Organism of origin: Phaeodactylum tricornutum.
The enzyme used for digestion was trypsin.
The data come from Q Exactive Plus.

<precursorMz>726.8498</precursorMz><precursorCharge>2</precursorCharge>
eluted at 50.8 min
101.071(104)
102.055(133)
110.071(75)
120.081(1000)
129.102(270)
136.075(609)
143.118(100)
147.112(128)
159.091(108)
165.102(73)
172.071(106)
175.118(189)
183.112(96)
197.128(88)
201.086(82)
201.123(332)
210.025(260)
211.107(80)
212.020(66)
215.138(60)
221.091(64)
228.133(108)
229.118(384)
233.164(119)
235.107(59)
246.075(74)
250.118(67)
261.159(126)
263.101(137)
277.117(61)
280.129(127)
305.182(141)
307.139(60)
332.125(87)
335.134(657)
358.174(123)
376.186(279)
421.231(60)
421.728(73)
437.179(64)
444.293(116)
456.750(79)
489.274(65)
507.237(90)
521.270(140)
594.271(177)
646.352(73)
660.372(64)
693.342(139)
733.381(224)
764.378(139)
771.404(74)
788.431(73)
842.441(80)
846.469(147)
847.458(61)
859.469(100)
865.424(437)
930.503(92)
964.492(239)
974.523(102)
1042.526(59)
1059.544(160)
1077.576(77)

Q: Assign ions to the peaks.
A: 175.118: y1 +R, 444.293: y4 +GVI, 646.352: y6 +SD, 733.381: y7 +S, 846.469: y8 +L, 974.523: y9 +Q, 332.125: b3-H2O, 101.071: imm(Q), 102.055: imm(E), 120.081: imm(F)

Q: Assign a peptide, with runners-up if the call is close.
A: DSFEQLSSDGVIR
Reliability: firm

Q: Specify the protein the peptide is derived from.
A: Uncharacterized protein (PHATRDRAFT_48181, B7G691), residues 50 to 62.